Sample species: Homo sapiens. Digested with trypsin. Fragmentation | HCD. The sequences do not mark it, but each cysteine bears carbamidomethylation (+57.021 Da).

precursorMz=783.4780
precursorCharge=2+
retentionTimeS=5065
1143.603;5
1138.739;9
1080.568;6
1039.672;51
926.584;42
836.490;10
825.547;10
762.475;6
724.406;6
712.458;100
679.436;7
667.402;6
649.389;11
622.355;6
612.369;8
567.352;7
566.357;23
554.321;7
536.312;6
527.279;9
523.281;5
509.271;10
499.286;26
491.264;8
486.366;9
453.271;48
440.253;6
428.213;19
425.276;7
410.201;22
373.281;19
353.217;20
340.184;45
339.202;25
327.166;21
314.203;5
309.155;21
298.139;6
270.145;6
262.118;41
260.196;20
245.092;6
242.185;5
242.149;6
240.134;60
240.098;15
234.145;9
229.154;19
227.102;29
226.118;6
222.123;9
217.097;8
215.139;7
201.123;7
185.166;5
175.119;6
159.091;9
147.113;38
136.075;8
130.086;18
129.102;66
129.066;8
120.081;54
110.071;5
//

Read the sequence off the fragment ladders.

The precursor sits at m/z 783.4780 with charge 2+, so the neutral mass is 1564.941 Da.

y ions: C-terminus first, starting mass water plus a proton (19.018):
y1 147.113: +128.095 = K
y2 260.196: +113.083 = L/I
y3 373.281: +113.085 = L/I
y4 486.366: +113.085 = L/I
y6 712.458: +226.092 = perhaps E + P (order unknown)
y7 825.547: +113.089 = L/I
y8 926.584: +101.037 = T
y9 1039.672: +113.088 = L/I
y10 1138.739: +99.067 = V
Gap from the last y ion to MH+: 427.21 = an unassigned stretch

b series, read from the N-terminus, beginning at a proton (1.007):
b? 240.134: +239.127 = an unassigned stretch
b? 327.166: +87.032 = S
b? 428.213: +101.047 = T
b? 527.279: +99.066 = V

These steps get as far as [239.127 Da]STVLTL[226.092 Da]LLLK, leaving the gaps open. I and L are not distinguished.

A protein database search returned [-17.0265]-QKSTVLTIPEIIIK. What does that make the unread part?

[-17.0265]-QK weighs 239.127, for the gap of 239.127.
PE weighs 226.095, for the gap of 226.092.
The peptide's calculated mass is 1564.944 Da.

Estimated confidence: very strong, 99%
Peak annotations:
mz,ion
129.10,y1-18
130.09,y1-17
147.11,y1
201.12,int. TV
215.14,int. LT
222.12,b2-18
227.10,int. PE
240.13,b2
242.19,y2-18
260.20,y2
309.16,b3-18
327.17,b3
340.18,int. IPE
373.28,y3
410.20,b4-18
425.28,int. LTIP
428.21,b4
453.27,int. IPEI
486.37,y4
499.29,a5
509.27,b5-18
527.28,b5
566.36,int. PEIII
622.36,b6-18
712.46,y6
825.55,y7
836.49,b8-18
926.58,y8
1039.67,y9
1138.74,y10